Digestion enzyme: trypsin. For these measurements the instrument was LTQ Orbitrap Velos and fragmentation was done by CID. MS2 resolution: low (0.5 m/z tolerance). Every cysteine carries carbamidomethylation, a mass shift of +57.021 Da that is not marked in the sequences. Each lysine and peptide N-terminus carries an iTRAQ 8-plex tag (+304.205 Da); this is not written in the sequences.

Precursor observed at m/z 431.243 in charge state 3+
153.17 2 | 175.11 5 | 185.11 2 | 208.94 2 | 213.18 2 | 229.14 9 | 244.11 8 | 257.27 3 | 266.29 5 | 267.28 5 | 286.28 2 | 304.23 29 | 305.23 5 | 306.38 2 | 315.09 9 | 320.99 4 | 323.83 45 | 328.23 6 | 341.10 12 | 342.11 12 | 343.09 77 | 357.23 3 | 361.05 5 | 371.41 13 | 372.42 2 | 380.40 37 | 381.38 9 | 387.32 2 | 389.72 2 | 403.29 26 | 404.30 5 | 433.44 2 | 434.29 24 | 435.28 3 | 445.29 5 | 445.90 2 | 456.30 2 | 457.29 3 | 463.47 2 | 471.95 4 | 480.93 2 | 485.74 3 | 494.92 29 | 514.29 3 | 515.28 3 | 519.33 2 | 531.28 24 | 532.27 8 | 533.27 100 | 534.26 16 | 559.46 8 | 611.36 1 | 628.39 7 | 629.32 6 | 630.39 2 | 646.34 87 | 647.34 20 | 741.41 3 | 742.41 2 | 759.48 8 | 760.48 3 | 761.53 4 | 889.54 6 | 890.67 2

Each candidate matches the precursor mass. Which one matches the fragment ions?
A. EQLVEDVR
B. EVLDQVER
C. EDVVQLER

Candidate B: EVLDQVER. Matched ions (b and y): 2 for A, 13 for B and 5 for C.

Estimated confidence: near certain, 99%
Explained peaks: y1 = 175.11, y4²⁺ = 266.29, y2 = 304.23, y5²⁺ = 323.83, y6-H2O²⁺ = 371.41, y6²⁺ = 380.40, y3 = 403.29, y3 iso1 = 404.30, b1 = 434.29, b1 iso1 = 435.28, b5²⁺ = 445.29, b6²⁺ = 494.92, y4-NH3 = 514.29, b2-H2O = 515.28, y4 = 531.28, y4 iso1 = 532.27, b2 = 533.27, b2 iso1 = 534.26, b7²⁺ = 559.46, y5 = 646.34, y5 iso1 = 647.34, y6-H2O = 741.41, y6-H2O iso1 = 742.41, y6 = 759.48, y6 iso1 = 760.48, b4 = 761.53, b5 = 889.54, b5 iso1 = 890.67